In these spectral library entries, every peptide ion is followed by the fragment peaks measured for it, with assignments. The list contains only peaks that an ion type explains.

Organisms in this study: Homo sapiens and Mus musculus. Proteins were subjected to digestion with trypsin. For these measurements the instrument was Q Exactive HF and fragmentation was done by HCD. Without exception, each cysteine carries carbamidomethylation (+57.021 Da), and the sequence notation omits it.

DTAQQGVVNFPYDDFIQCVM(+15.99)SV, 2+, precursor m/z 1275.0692
187.108   130 y2-H2O
200.103   178 AQ internal
207.080   111 M(+15.99)S-CO internal
217.082   183 b2
232.112   128 CV-CO internal
235.075   423 M(+15.99)S internal
247.111   522 VM(+15.99) internal
257.124   361 QQ internal
260.107   208 CV internal
270.108   398 b3-H2O
285.158   140 QGV internal
289.098   131 QC internal
328.160   120 AQQ internal
334.143   798 y3-H2O
352.153   999 y3
376.151   206 PYD internal
398.166   147 b4-H2O
407.141   512 CVM(+15.99) internal
416.177   367 b4
451.222   205 y4
526.230   112 b5-H2O
544.234   372 b5
601.254   346 b6
611.252   359 y5
682.317   190 b7-H2O
700.328   728 b7
721.300   422 y6-H2O
722.292   170 y6-NH3
739.312   439 y6
751.329   339 PYDDFI internal
781.385   354 b8-H2O
799.400   195 b8
1042.506   141 b10-H2O
1043.485   132 b10-NH3
1060.500   585 b10
1489.632   145 y12
Confidence: 99%

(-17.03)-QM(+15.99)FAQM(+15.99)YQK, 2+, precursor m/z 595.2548
120.081   455 Imm-F
129.103   272 y1-H2O
130.086   183 y1-NH3
136.076   168 Imm-Y
147.113   226 y1
191.118   89 FA-CO internal
195.077   428 b2-CH4SO
200.103   32 AQ internal
219.113   74 FA internal
231.080   30 a2
257.161   68 y2-H2O
258.145   143 y2-NH3
259.075   999 b2
275.171   76 y2
292.129   80 YQ internal
342.144   63 b3-CH4SO
347.173   28 FAQ internal
378.148   134 a3
406.143   500 b3
438.234   140 y3
439.164   69 QM(+15.99)Y internal
477.179   110 b4
521.272   97 y4-CH4SO
585.271   200 y4
696.306   160 y5-NH3
713.328   136 y5
720.366   145 y6-CH4SO
752.278   38 b6
784.369   189 y6
867.433   149 y7-CH4SO
931.430   116 y7
Confidence: 99%

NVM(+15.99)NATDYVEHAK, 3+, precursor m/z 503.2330
129.102   666 y1-H2O
130.086   270 y1-NH3
136.076   999 Imm-Y
147.113   186 y1
186.124   551 a2
214.119   79 b2
218.150   50 y2
355.209   158 y3
361.156   63 b3
484.252   77 y4
583.318   213 y5
746.386   78 y6
861.412   184 y7
962.462   77 y8
Confidence: 99%

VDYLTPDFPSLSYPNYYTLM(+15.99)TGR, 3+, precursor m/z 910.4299
120.081   92 Imm-F
136.076   999 Imm-Y
167.081   142 PS-H2O internal
175.119   67 y1
184.108   64 PN-CO internal
185.092   117 PS internal
201.123   55 SL internal
212.103   327 PN internal
213.087   237 PD internal
215.103   109 b2
215.139   71 LT internal
232.141   58 y2
249.159   103 YL-CO internal
251.103   101 SY internal
277.155   77 YL internal
279.097   105 DY internal
280.165   89 PSL-H2O internal
298.175   58 PSL internal
314.137   61 TPD internal
332.160   87 FPS internal
333.188   120 y3
360.155   190 b3-H2O
375.165   153 YPN internal
378.164   272 b3
392.182   59 DYL internal
416.225   60 y4-CH4SO
461.203   67 TPDF internal
463.255   55 a4
480.220   116 y4
491.251   71 b4
548.271   69 PSLSY internal
574.288   115 b5-H2O
592.305   98 b5
593.305   103 y5
616.294   203 y10^2
630.357   159 y6-CH4SO
694.356   244 y6
793.420   151 y7-CH4SO
857.420   200 y7
933.445   63 b8-H2O
956.485   120 y8-CH4SO
1020.471   117 y8
1070.524   64 y9-CH4SO
1134.520   104 y9
1167.577   431 y20-H2O^2
1231.579   357 y10
1481.681   59 y12
Confidence: 99%